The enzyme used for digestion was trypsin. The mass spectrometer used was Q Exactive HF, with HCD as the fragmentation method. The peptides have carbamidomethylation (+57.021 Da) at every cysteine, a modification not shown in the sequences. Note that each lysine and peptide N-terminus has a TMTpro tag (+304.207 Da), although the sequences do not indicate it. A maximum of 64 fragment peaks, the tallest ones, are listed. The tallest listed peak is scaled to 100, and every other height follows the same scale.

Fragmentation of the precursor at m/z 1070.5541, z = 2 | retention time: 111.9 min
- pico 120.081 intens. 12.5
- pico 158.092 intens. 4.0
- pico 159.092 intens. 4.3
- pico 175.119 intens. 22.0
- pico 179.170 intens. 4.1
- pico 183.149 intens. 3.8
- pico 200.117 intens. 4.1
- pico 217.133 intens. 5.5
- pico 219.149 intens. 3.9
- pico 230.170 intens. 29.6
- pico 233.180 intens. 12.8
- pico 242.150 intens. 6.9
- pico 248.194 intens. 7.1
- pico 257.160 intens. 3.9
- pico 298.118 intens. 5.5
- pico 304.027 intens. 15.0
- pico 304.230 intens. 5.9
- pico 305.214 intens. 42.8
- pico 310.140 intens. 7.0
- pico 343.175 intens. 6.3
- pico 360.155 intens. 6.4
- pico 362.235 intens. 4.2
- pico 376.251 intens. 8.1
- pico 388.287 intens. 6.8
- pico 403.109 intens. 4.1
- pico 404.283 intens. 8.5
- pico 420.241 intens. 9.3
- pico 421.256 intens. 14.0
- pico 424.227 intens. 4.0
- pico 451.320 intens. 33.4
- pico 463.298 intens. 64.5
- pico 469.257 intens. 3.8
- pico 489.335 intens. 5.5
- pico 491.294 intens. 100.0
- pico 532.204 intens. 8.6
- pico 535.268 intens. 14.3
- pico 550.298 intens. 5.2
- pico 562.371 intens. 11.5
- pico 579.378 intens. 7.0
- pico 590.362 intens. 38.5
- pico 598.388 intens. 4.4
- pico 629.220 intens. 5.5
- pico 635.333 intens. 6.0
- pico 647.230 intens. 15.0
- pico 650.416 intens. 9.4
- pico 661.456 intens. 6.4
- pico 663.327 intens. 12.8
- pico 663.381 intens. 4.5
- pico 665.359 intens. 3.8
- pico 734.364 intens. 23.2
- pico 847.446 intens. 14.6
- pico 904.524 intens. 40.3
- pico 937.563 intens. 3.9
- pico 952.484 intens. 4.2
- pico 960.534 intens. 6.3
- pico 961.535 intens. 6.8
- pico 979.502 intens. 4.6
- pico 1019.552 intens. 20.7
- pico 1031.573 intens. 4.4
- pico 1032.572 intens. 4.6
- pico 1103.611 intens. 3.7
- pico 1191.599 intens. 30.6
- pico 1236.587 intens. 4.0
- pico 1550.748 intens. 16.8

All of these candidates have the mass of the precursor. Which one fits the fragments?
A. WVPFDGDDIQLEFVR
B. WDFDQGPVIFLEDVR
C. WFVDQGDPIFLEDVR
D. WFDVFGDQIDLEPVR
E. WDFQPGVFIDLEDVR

The answer is A. Matched fragment ions of the b and y series: 11 for A, 2 for B, 2 for C, 2 for D and 2 for E.

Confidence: 0.99
Labelled peaks:
ion	m/z
y1	175.119
y3	421.256
y4	550.298
y5	663.381
y7	904.524
y8	1019.552
y10	1191.599
y13	1550.748
b1	491.294
b2	590.362
b8	1236.587
y1-17	158.092
y2-17	257.160
a1	463.298
a2	562.371
int(IQ)	242.150
int(PFD)	360.155
int(DGDD)	403.109
int(PFDGD)	532.204
int(PFDGDD)	647.230
imm(F)	120.081
imm(W)	159.092
whole tag	305.214